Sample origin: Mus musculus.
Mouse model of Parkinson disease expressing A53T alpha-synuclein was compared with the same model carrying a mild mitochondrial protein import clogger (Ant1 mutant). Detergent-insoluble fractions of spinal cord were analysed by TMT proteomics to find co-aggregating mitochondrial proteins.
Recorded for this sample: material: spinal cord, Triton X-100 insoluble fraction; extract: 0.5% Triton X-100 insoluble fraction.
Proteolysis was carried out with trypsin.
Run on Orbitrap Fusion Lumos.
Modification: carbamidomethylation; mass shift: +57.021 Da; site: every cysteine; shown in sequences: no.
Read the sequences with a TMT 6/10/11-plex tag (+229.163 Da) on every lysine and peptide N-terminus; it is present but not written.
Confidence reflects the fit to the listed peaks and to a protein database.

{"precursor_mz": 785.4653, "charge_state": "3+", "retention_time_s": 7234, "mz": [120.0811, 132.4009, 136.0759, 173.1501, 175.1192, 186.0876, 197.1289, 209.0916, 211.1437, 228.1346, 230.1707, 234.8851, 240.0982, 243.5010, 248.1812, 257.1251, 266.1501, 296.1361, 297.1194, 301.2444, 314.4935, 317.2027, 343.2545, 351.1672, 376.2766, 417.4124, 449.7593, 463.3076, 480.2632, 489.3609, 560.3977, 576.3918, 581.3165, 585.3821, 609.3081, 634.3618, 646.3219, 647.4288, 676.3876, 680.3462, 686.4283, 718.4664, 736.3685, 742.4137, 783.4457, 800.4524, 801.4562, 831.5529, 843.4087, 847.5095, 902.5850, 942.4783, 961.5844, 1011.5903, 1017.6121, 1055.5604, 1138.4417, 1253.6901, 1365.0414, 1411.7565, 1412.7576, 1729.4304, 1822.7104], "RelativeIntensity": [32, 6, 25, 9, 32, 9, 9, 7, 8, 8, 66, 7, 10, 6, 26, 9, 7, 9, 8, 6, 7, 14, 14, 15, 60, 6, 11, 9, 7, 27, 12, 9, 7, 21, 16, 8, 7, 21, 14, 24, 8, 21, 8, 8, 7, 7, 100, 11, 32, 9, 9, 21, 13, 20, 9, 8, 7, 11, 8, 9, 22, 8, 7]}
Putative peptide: ILETDPLQQGQALASALK
Confidence in the match: 99%
Modifications: only the fixed ones
Matched intensity: 42%
Cleavages seen: 12 of 17
From protein: Guanine nucleotide-binding protein-like 3-like protein (Gnl3l, Q6PGG6)
Species: Mus musculus
Order not fixed by the main ion series: L2-E3, P6-L7, Q8-Q11
Peak identities:
mz,ion
230.1707,whole tag
257.1251,GQA internal
343.2545,b1+
376.2766,y1+
489.3609,y2+
560.3977,y3+
585.3821,b3+
647.4288,y4+
686.4283,b4+
718.4664,y5+
783.4457,b5-H2O+
801.4562,b5+
831.5529,y6+
902.5850,y7+
1011.5903,b7+